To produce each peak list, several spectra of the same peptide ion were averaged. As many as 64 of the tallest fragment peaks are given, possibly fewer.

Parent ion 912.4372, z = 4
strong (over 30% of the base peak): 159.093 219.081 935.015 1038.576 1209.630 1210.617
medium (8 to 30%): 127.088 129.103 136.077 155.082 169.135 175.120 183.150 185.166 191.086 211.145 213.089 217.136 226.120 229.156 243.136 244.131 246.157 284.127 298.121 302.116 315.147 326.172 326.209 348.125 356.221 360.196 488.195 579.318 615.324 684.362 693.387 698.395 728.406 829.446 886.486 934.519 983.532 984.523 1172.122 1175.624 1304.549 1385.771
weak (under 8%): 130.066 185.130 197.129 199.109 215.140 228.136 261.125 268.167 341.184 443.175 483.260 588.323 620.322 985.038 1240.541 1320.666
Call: M(ox)AEGPFPEHYEPFETPLGTN(deam)PLHPNVISNPAAR
Confidence: highly likely, 90%
PTMs: oxidation on M1 and deamidation on N20
Calculated monoisotopic mass: 3645.7198 Da
Peak identities:
175.120 → y1
246.157 → y2
615.324 → y6
728.406 → y7
1038.576 → y10
1175.624 → y11
588.323 → y11++
1385.771 → y13
693.387 → y13++
886.486 → y17++
935.015 → y18++
1172.122 → y22++
219.081 → b2
348.125 → b3
1304.549 → b11
579.318 → y11-H2O++
155.082 → b2-CH4SO
284.127 → b3-CH4SO
1240.541 → b11-CH4SO
191.086 → a2
268.167 → int(PLG)
326.172 → int(N(deam)PL)
136.077 → imm. Y

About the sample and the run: The sample was prepared from Escherichia coli. The spectra were recorded with HCD fragmentation.